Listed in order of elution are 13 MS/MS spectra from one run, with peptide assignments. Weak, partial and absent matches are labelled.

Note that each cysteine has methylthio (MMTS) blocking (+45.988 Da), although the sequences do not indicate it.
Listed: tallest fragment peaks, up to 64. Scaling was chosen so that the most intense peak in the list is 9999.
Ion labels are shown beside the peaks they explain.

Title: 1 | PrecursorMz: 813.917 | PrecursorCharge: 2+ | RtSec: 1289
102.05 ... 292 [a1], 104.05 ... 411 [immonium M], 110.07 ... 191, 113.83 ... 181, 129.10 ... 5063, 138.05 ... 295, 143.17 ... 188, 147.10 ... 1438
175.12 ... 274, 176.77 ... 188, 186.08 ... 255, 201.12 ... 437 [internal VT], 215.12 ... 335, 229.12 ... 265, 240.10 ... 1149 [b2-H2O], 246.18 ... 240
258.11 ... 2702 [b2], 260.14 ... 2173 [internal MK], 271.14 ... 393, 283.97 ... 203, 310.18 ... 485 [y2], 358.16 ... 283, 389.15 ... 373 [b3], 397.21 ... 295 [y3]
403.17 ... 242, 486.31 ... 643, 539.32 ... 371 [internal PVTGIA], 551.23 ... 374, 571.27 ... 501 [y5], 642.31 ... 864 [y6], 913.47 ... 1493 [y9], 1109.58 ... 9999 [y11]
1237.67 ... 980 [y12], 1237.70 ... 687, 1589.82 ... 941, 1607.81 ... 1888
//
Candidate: EQMKPVTGIASSSYK via the M+1 peak
P(correct): 99%
PTMs: none
Measured neutral mass: 1625.819 Da (M+1 peak)

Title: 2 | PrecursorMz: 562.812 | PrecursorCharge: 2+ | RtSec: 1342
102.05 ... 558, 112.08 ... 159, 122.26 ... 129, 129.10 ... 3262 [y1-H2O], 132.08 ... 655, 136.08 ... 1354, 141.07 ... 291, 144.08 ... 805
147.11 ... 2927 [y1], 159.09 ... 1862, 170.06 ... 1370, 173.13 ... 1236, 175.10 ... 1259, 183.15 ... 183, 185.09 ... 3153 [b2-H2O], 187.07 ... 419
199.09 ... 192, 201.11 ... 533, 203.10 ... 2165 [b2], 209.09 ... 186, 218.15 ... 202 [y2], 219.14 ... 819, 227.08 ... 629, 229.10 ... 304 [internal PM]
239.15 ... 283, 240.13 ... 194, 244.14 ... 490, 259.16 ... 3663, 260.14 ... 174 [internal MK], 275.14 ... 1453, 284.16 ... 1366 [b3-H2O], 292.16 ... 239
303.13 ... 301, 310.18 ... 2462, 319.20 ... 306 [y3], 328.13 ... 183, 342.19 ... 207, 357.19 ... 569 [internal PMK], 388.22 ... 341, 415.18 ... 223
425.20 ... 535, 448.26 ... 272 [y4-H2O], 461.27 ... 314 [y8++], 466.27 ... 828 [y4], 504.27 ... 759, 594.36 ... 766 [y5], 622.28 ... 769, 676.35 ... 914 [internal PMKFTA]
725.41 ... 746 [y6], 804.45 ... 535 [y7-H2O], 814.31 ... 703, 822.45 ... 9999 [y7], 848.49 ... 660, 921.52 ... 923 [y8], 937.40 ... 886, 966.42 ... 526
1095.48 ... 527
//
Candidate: TTVPMKFTAK via the M+1 peak
P(correct): 99%
PTMs: none
Measured neutral mass: 1123.609 Da (M+1 peak)

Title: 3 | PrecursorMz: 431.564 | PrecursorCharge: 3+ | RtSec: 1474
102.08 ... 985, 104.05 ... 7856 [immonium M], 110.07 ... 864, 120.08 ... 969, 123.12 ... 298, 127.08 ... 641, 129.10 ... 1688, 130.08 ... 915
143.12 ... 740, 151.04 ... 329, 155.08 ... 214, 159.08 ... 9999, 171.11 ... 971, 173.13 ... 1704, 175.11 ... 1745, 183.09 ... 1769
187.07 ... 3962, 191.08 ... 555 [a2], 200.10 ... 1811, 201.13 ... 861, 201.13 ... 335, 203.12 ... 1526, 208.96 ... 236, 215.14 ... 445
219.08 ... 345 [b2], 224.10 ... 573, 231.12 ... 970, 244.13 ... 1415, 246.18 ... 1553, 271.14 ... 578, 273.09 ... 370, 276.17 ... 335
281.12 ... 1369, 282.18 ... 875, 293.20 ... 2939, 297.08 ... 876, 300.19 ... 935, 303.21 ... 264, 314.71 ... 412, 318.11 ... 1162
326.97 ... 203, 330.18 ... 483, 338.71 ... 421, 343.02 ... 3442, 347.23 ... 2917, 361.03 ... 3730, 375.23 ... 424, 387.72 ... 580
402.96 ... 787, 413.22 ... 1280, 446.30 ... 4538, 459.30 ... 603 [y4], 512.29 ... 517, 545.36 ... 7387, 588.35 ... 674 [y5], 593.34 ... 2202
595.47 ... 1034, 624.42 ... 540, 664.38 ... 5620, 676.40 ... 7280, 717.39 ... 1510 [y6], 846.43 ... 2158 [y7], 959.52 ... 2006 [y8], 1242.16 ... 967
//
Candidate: MSIIEEEGVKR via the M+2 peak
P(correct): 85%
Lower-ranked matches: something else (15%)
PTMs: none
Measured neutral mass: 1291.670 Da (M+2 peak)

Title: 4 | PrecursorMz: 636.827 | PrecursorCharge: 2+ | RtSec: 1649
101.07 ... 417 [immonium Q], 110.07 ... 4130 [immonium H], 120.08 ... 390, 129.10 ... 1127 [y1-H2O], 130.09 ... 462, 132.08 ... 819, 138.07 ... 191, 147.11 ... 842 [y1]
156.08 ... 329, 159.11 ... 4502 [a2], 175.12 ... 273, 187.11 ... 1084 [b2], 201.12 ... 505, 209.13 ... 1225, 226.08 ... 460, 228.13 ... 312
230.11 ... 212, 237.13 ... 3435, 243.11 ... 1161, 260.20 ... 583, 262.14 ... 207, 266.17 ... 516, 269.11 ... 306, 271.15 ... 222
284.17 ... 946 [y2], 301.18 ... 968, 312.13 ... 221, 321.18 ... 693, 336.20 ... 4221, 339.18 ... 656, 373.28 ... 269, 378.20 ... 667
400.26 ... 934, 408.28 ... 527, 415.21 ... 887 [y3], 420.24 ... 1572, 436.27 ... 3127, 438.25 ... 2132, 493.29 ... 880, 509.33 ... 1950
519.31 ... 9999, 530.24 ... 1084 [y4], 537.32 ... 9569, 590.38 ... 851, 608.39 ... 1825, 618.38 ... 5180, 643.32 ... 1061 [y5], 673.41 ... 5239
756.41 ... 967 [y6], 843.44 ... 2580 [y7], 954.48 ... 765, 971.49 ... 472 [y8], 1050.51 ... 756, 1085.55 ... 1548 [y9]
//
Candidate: SVNQSLLDMHK via the M+1 peak
P(correct): 99%
PTMs: none
Measured neutral mass: 1271.639 Da (M+1 peak)

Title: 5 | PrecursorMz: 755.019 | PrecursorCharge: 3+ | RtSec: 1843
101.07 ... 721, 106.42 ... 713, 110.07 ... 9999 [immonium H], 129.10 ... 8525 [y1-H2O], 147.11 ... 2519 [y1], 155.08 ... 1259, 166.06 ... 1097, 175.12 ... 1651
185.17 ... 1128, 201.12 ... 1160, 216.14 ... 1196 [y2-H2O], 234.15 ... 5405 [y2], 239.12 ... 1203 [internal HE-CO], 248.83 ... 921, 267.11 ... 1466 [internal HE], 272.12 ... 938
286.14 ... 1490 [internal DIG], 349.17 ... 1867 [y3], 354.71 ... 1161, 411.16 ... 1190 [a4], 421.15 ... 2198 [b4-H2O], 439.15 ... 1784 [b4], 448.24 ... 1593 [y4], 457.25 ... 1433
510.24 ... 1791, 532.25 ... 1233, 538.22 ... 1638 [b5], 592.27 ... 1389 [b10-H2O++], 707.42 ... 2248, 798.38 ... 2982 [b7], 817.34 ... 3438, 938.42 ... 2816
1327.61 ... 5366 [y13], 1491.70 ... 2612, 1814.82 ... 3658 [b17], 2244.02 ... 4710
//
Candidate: EGDHVLFHHEGGVDIGDVDSK via the M+1 peak
P(correct): 90%
PTMs: none
Measured neutral mass: 2262.035 Da (M+1 peak)

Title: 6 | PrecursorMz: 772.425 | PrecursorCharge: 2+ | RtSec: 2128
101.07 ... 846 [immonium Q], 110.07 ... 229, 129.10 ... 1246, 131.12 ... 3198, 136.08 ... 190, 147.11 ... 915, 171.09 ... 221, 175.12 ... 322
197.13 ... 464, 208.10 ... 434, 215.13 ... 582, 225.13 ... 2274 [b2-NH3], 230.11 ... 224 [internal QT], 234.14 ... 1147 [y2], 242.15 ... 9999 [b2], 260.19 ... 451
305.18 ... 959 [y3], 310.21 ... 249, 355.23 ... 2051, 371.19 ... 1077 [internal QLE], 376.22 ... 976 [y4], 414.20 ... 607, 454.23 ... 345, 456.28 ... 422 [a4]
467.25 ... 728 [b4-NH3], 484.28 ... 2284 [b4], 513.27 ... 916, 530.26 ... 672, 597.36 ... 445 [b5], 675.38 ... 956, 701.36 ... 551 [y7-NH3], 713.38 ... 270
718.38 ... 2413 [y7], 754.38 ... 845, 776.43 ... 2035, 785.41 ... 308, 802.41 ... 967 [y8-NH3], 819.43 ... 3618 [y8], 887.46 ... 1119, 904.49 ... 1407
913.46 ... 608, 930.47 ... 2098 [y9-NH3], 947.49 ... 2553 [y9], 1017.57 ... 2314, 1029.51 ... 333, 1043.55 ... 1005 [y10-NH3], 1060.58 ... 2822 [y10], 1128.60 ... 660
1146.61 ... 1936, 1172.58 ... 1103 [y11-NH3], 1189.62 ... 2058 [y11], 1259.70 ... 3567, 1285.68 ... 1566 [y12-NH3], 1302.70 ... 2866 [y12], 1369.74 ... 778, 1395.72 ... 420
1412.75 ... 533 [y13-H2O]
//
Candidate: IQLELQTGNK[+43.0058]AASK
P(correct): 90%
PTMs: carbamylation on K10
Measured neutral mass: 1542.835 Da

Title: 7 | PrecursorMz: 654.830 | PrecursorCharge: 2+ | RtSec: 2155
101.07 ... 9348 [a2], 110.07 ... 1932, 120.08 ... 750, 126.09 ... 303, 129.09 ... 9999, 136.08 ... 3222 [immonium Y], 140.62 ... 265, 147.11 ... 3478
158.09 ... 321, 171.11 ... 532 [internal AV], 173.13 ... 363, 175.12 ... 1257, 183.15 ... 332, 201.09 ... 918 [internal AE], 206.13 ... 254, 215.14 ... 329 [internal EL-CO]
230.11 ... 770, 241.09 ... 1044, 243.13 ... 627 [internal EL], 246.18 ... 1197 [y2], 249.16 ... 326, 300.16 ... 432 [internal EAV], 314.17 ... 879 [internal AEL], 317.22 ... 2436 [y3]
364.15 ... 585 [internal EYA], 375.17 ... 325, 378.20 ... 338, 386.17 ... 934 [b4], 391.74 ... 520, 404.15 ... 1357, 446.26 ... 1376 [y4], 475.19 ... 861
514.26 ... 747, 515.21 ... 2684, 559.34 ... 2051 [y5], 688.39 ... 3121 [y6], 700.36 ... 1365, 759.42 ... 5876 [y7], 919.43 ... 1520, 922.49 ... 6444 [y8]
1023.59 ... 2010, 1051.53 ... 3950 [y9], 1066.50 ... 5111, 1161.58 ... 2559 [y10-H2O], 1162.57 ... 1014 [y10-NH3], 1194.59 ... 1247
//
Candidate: GAQEYAELEAVK via the M+1 peak
P(correct): 99%
PTMs: none
Measured neutral mass: 1307.645 Da (M+1 peak)

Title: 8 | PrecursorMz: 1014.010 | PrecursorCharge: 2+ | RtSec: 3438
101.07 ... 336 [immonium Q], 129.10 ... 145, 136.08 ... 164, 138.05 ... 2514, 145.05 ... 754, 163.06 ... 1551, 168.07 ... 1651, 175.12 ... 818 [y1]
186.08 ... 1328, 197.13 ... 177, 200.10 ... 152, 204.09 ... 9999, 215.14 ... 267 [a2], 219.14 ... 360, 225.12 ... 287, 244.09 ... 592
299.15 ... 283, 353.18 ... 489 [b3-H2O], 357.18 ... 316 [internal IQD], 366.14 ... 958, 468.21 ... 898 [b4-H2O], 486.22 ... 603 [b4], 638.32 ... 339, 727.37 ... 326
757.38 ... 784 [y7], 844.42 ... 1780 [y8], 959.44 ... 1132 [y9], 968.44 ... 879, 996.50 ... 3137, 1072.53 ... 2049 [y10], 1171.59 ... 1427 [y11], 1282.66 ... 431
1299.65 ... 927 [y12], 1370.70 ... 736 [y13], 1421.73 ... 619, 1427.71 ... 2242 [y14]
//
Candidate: EIQDLGAQVLDSPAEVADR via the M+1 peak
P(correct): 99%
PTMs: none
Measured neutral mass: 2026.005 Da (M+1 peak)

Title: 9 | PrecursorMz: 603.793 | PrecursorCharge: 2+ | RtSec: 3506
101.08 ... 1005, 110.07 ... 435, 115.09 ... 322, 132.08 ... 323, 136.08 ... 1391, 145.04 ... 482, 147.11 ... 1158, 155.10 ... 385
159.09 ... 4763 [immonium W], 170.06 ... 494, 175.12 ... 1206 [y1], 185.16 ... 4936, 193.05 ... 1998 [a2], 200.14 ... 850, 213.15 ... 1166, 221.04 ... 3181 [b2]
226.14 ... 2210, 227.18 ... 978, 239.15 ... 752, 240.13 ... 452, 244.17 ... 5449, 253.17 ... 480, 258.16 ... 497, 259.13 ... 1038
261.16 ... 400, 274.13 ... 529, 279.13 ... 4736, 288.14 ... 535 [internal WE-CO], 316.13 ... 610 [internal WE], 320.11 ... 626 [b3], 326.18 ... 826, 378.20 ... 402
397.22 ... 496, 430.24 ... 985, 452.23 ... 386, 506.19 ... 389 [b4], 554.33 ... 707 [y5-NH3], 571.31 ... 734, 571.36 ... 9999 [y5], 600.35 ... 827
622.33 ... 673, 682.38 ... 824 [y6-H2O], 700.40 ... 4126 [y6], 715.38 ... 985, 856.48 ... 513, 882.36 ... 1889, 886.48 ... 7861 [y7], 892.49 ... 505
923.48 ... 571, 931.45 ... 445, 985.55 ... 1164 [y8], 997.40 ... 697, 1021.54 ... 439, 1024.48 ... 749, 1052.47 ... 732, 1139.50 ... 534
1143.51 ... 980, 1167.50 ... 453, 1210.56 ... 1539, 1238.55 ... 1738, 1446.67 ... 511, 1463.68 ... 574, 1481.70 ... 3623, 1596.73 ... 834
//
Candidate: ACVWEPSIVR via the M+1 peak
P(correct): 99%
PTMs: only the fixed ones
Measured neutral mass: 1205.571 Da (M+1 peak)

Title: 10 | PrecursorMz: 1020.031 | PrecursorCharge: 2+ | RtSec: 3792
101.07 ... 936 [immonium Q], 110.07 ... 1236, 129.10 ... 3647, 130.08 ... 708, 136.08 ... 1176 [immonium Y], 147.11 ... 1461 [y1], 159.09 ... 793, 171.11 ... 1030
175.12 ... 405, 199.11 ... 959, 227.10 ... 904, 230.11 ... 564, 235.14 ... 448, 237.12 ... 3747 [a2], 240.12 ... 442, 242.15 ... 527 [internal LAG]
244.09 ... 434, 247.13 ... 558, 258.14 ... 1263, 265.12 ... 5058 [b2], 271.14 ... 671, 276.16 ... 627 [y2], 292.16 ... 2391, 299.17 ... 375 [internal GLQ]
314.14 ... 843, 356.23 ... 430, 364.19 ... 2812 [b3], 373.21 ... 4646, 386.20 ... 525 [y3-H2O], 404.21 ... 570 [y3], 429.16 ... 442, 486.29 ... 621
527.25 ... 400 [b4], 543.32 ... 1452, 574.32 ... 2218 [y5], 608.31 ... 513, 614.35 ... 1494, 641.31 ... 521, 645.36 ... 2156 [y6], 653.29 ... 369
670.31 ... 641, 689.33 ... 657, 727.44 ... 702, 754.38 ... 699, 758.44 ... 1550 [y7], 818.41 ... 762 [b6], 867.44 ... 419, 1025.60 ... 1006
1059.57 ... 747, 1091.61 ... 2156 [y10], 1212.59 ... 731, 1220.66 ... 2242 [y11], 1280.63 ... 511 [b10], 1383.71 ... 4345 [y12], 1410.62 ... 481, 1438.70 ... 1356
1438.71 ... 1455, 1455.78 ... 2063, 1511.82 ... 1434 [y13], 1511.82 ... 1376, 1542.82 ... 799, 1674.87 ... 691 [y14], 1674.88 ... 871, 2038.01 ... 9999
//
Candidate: TYVYKYEGYLLAGLQEK via the M+1 peak
P(correct): 99%
PTMs: none
Measured neutral mass: 2038.047 Da (M+1 peak)

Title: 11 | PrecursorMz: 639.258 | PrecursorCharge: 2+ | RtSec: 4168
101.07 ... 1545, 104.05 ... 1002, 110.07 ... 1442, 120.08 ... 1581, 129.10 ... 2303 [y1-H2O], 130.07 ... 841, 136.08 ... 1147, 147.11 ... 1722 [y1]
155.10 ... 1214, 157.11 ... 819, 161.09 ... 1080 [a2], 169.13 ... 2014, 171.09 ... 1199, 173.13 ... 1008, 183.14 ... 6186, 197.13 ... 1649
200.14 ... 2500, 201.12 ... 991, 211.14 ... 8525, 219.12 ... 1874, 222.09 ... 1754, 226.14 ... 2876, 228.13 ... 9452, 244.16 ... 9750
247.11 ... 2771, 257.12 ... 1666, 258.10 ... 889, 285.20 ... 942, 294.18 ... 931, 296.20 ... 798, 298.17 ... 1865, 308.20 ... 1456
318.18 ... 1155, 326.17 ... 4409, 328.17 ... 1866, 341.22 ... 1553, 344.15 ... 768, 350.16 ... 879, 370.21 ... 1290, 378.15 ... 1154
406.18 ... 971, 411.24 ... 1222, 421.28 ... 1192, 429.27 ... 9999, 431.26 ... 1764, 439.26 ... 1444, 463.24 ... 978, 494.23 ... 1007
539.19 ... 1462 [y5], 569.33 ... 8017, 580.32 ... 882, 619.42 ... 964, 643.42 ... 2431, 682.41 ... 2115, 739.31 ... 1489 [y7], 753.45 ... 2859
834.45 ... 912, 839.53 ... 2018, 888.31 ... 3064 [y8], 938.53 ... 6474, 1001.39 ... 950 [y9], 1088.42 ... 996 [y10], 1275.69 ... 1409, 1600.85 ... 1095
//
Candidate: TSSLCSLCAGDK via the M+1 peak
P(correct): 90%
PTMs: only the fixed ones
Measured neutral mass: 1276.501 Da (M+1 peak)

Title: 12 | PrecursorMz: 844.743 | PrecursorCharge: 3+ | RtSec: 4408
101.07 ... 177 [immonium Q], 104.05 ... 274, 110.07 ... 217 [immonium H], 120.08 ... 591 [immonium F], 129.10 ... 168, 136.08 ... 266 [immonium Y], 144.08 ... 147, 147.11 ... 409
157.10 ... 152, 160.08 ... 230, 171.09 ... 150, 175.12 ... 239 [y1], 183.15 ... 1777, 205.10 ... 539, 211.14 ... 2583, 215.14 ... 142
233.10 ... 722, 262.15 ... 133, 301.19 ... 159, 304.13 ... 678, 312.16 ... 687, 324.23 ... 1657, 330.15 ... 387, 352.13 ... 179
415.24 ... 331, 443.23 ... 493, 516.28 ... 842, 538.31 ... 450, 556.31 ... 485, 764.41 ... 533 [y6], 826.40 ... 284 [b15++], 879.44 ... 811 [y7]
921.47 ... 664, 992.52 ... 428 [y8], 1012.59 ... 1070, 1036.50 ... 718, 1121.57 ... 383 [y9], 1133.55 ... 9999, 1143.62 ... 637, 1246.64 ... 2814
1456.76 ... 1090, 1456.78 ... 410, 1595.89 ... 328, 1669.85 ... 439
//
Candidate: VQYHPEGPEGPAFEIDFTPPFR via the M+2 peak
P(correct): 60%
Lower-ranked matches: something else (40%)
Measured neutral mass: 2531.207 Da (M+2 peak)

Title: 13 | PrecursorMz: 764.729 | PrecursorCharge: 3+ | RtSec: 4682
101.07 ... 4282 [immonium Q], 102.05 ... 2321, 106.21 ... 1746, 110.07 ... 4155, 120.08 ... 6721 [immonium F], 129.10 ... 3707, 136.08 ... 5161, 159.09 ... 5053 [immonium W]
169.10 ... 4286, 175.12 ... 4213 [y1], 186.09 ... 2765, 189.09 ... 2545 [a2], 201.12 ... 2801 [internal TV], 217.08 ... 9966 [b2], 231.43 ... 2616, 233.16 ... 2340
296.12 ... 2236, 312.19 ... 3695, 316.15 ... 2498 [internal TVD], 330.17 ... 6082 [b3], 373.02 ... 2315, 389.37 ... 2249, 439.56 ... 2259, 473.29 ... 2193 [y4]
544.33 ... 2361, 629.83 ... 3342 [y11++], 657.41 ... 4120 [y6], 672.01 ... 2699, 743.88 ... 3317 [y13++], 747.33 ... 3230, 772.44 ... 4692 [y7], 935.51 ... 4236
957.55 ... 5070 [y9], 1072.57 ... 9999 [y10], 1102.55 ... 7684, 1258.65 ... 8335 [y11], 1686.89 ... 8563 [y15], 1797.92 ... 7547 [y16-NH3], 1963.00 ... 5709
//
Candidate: TDIFQTVDLWDGKDLAAVQR via the M+1 peak
P(correct): 99%
PTMs: none
Measured neutral mass: 2291.165 Da (M+1 peak)

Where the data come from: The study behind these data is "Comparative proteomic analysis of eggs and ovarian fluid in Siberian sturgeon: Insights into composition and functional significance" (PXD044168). The sample is from Acipenser baerii. Comparative proteomic study of eggs and ovarian fluid collected from the same five hormonally stimulated Siberian sturgeon females in the spawning season. The aim was to characterise the protein composition of both materials and identify differentially abundant proteins and their functions. Proteins were digested with trypsin. For these measurements the instrument was Orbitrap Exploris 480.